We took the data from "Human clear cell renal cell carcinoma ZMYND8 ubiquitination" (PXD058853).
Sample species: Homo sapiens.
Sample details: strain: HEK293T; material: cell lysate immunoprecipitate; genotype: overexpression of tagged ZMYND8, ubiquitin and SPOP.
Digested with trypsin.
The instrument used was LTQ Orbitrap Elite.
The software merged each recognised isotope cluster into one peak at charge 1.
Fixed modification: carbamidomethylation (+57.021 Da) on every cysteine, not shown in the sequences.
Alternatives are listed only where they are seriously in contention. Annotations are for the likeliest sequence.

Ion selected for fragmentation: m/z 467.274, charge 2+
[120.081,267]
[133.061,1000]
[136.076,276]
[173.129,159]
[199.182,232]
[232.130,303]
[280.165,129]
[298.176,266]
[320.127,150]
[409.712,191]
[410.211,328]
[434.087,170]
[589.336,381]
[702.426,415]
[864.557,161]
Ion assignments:
y1 +N	133.061
y2 +V	232.130
b5	589.336
b6 +I	702.426
internal-PSI-H2O	280.165
internal-PSI	298.176
immonium Y	136.076
Proposed peptides:
1. KYPSIIVN (moderate, 75%)
2. another sequence or form (very low, 25%)
Neutral mass: 932.533 Da